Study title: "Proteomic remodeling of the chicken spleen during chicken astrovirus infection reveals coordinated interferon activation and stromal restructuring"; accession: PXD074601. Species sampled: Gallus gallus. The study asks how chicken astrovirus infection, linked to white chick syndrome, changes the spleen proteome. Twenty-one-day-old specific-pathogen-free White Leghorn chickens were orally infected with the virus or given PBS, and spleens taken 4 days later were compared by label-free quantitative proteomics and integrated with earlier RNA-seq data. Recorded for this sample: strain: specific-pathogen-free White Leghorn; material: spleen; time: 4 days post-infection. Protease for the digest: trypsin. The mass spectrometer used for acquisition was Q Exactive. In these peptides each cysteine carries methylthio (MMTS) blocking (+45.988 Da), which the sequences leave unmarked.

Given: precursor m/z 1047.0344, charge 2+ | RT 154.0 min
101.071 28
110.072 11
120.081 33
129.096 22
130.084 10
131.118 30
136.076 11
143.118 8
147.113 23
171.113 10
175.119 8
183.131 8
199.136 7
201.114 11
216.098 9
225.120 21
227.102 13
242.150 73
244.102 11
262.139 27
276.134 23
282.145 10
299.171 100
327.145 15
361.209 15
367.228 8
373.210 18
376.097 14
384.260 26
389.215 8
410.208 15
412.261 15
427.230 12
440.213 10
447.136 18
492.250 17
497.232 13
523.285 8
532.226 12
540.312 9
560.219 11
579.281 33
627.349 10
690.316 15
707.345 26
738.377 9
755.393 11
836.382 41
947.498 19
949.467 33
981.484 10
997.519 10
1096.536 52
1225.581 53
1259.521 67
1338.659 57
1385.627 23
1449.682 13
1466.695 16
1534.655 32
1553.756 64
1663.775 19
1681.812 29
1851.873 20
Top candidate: LQGLQSQLEFLEQSMVDK
Posterior probability: 99%
Chemical formula: C91H149N23O31S
Mass error: +1.5 ppm
Bond coverage: 16 of 17
Measured neutral mass: 2092.054 Da
What each peak is:
- 101.07: imm. Q
- 120.08: imm. F
- 130.08: y1-NH3
- 143.12: int(GL-CO)
- 147.11: y1
- 171.11: int(GL)
- 216.10: int(QS)
- 225.12: b2-NH3
- 242.15: b2
- 262.14: y2
- 282.15: b3-NH3
- 299.17: b3
- 361.21: y3
- 384.26: a4
- 412.26: b4
- 427.23: int(QGLQ)
- 492.25: y4
- 523.29: b5-NH3
- 540.31: b5
- 579.28: y5
- 627.35: b6
- 690.32: y6-NH3
- 707.35: y6
- 738.38: b7-NH3
- 755.39: b7
- 836.38: y7
- 949.47: y8
- 981.48: y17-H2O++
- 997.52: b9
- 1096.54: y9
- 1225.58: y10
- 1338.66: y11
- 1449.68: y12-NH3
- 1553.76: y13
- 1681.81: y14